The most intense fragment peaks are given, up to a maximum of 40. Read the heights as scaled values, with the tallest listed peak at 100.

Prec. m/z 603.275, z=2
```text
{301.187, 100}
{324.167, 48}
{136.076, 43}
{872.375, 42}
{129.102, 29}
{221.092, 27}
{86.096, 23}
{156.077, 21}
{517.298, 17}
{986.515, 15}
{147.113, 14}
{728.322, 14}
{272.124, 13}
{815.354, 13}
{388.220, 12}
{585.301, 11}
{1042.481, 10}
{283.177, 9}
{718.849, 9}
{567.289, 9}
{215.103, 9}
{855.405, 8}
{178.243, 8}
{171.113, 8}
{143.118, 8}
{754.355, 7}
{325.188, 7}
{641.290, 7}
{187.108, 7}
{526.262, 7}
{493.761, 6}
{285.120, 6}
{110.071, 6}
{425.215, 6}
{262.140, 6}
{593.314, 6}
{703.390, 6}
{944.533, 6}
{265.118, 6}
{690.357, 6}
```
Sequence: YGLGSSDTTPAH
P(correct): 99%
Mods: none; Calculated mass: 1204.5360 Da; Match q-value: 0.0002; Measured neutral mass: 1204.535 Da; Termini: one end was not made by the enzyme; Stretches of unproven order: P10-A11
Assigned peaks: 86.096 = imm(L/I); 110.071 = imm(H); 136.076 = imm(Y); 143.118 = internal GL-CO; 156.077 = y1; 171.113 = internal GL; 221.092 = b2; 324.167 = y3; 425.215 = y4; 526.262 = y5; 641.290 = y6; 728.322 = y7; 815.354 = y8; 872.375 = y9; 1042.481 = y11

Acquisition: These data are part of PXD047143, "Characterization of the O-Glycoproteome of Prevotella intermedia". Sample species: Prevotella intermedia ATCC 25611 = DSM 20706. Recorded for this sample: strain: ATCC 25611. The digest was prepared with trypsin. Which instrument and fragmentation? Orbitrap Fusion Lumos and HCD.